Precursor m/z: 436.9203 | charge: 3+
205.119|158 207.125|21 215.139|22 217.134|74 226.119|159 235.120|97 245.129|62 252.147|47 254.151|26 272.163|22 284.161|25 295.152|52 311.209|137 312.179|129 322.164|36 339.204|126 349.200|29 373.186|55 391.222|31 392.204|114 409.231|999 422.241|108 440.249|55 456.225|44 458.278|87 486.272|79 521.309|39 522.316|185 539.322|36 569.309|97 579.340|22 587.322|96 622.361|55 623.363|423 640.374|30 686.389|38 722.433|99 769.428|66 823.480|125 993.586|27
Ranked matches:
1. FPAGITVTLPHR - high, 99%
Share of listed intensity explained: 86%
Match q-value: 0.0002
Stretches of unproven order: F1-P2, H11-R12
Identified fragments: 312.179 is y2 | 409.231 is y3 | 205.119 is y3 2+ | 522.316 is y4 | 623.363 is y5 | 722.433 is y6 | 823.480 is y7 | 993.586 is y9 | 245.129 is b2 | 373.186 is b4 | 486.272 is b5 | 587.322 is b6 | 686.389 is b7 | 295.152 is y2-NH3 | 391.222 is y3-H2O | 392.204 is y3-NH3 | 569.309 is b6-H2O | 769.428 is b8-H2O | 217.134 is a2 | 458.278 is a5 | 207.125 is int PH-CO | 215.139 is int IT | 226.119 is int PAG | 235.120 is int PH | 254.151 is int GIT-H2O | 272.163 is int GIT | 339.204 is int PAGI | 440.249 is int PAGIT | 539.322 is int PAGITV

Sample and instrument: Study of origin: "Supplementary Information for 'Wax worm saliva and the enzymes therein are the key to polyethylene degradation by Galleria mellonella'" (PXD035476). Material from Galleria mellonella was analysed. Recorded for this sample: material: saliva; time: larva; medium: beeswax. Proteins were cut into peptides with trypsin. Acquired on Q Exactive HF.